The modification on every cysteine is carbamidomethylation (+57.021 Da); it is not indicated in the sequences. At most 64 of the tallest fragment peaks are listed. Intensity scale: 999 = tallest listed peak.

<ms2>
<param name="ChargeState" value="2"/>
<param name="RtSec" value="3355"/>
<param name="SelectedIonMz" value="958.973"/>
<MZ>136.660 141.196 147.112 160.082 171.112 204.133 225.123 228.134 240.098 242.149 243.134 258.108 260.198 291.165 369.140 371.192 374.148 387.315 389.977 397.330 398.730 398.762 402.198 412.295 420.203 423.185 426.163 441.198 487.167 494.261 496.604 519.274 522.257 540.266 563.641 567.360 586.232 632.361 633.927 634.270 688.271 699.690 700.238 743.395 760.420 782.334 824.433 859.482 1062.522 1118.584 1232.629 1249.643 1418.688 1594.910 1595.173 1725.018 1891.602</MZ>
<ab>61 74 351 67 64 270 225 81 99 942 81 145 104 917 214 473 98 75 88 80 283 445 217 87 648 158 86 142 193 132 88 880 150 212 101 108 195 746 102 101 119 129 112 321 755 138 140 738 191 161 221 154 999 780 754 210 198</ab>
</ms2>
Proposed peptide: LQEQGENCVVQLVESGK, probability 99%
Matched intensity: 60%; Bond coverage: 13 of 16; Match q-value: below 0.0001; Precursor neutral mass: 1915.931 Da
Interpreted peaks: 147.112 -> y1, 204.133 -> y2, 225.123 -> b2-17, 228.134 -> internal VQ, 240.098 -> internal QE-18, 242.149 -> b2, 258.108 -> internal QE, 291.165 -> y3, 371.192 -> b3, 374.148 -> internal NCV, 402.198 -> y4-18, 420.203 -> y4, 519.274 -> y5, 632.361 -> y6, 743.395 -> y7-17, 760.420 -> y7, 782.334 -> b7-17, 859.482 -> y8, 1118.584 -> y10, 1232.629 -> y11, 1418.688 -> y13

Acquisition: Organism of origin: Schistosoma mansoni. Protease used: trypsin. Instrument | Q Exactive HF.